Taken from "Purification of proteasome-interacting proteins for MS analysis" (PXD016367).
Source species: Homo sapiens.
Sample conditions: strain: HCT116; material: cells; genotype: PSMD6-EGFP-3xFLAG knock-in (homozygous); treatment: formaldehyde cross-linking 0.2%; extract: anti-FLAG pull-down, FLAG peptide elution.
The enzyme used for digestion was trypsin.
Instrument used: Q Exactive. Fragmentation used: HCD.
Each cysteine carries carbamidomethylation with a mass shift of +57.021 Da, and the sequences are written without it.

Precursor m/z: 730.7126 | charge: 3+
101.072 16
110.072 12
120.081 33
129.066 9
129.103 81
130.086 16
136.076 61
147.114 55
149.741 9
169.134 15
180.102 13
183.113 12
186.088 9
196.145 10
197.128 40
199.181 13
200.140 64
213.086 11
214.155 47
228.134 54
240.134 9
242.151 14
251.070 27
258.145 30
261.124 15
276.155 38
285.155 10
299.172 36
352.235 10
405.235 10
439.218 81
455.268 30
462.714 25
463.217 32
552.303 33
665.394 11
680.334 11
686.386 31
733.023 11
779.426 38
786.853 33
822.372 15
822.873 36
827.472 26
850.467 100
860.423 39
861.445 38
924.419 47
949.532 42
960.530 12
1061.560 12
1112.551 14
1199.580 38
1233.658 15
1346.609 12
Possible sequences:
1. QIKPYTLM[Oxidation]SM[Dioxidation]VANLLYEK, probable
Elemental formula: C98H160N22O30S2
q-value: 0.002
Protein: Proteasome subunit beta type-3 (PSMB3, P49720)
Location: 81-98
Taxon: Homo sapiens
Measured neutral mass: 2189.116 Da
Order not fixed by the main ion series: Q1-I2, K3-L7
Ion assignments:
ion	m/z
a1	101.072
y1-H2O	129.103
y1-NH3	130.086
immonium Y	136.076
y1	147.114
internal AN	186.088
internal NL-CO	200.140
a2	214.155
internal NL	228.134
b2	242.151
internal SM[Dioxidation]	251.070
y2-H2O	258.145
internal PY	261.124
y2	276.155
internal VAN	285.155
internal ANL	299.172
b3-H2O	352.235
y3	439.218
y4	552.303
y5	665.394
y6	779.426
b7-NH3	827.472
y7	850.467
y8	949.532
y9	1112.551
y10	1199.580
y11	1346.609